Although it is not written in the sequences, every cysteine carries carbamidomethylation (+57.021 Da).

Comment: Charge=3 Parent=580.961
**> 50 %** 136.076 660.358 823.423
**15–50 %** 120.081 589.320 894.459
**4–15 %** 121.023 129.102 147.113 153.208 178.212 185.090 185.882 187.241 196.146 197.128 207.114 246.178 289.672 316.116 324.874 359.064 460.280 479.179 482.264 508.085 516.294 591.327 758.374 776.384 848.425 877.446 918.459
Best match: ELKEEFAAYAEDVVK
Confidence in the match: 99%
Modified residues: none
Elemental formula: C79H121N17O27
Calculated mass: 1739.8618 Da
Intensity explained: 79%
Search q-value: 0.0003
Fragment ions: 147.113 is y1; 246.178 is y2; 460.280 is y4; 589.320 is y5; 660.358 is y6; 823.423 is y7; 894.459 is y8; 776.384 is b6; 918.459 is b8; 129.102 is y1-H2O; 482.264 is b4-H2O; 758.374 is b6-H2O; 316.116 is int(AED); 479.179 is int(YAED); 120.081 is imm(F); 136.076 is imm(Y)

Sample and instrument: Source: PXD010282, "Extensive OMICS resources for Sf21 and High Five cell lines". Organisms in this study: Spodoptera frugiperda and Trichoplusia ni. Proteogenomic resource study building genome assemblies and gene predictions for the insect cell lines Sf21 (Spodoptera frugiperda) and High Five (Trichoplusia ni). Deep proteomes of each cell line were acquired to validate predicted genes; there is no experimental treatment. enzyme=trypsin. The software merged each recognised isotope cluster into one peak at charge 1.